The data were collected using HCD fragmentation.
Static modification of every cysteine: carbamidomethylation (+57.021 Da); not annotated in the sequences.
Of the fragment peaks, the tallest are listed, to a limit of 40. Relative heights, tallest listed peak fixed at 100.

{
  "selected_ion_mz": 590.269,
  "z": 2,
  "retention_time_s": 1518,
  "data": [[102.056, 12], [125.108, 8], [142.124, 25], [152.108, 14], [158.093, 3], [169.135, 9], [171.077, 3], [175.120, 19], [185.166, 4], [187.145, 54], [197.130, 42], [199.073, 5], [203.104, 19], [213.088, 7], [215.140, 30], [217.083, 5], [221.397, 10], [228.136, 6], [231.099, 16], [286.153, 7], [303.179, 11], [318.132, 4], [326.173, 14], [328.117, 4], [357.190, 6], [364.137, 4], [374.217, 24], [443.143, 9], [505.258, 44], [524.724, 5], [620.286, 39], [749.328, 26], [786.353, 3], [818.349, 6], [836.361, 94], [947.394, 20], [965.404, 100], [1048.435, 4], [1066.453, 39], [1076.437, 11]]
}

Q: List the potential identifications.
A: LTESEDMAQR
Estimated probability: 0.99

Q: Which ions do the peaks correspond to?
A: 102.056: E immonium, 158.093: y1-NH3, 175.120: y1, 187.145: a2, 197.130: b2-H2O, 199.073: int ES-H2O, 203.104: int TE-CO, 213.088: int TE-H2O, 215.140: b2, 217.083: int ES, 231.099: int TE, 286.153: y2-NH3, 303.179: y2, 318.132: int TES, 326.173: b3-H2O, 357.190: y3-NH3, 374.217: y3, 505.258: y4, 524.724: y9-H2O 2+, 620.286: y5, 749.328: y6, 818.349: y7-H2O, 836.361: y7, 947.394: y8-H2O, 965.404: y8, 1048.435: y9-H2O, 1066.453: y9